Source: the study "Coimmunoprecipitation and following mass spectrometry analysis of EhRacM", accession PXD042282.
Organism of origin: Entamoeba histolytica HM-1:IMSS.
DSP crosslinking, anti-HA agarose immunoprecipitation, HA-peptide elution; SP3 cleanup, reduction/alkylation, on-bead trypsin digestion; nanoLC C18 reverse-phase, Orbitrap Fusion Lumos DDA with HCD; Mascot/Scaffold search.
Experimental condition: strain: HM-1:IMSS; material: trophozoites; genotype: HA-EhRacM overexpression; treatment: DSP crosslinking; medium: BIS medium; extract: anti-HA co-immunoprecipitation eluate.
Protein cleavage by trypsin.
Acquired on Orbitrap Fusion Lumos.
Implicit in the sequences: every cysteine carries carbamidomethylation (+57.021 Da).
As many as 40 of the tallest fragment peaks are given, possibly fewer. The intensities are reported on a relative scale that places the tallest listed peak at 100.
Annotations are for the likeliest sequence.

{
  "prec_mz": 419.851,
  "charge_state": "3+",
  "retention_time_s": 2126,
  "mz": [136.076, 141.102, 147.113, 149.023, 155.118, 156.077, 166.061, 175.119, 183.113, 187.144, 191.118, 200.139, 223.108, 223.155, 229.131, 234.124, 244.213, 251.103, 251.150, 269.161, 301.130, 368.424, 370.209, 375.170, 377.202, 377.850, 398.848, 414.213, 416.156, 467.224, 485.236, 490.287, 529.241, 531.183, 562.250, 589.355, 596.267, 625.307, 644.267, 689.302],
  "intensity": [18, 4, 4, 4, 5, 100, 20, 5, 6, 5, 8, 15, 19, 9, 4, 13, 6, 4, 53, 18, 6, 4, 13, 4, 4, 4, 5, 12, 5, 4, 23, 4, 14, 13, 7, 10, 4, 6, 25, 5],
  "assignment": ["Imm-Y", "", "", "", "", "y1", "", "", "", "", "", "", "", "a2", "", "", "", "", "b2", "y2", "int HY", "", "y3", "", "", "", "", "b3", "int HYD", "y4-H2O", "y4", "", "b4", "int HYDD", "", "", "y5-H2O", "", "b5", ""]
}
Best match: IHYDDEDTLH
Conf.: 0.99
Other candidates: none found
Modified residues: none
Molecular formula: C54H76N14O21
Matched intensity: 64%
Bonds covered: 8 of 9
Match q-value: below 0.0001
Protein match: NADP-dependent isopropanol dehydrogenase (ADH1, P35630)
Position in protein: 357-366
Protein's organism: Entamoeba histolytica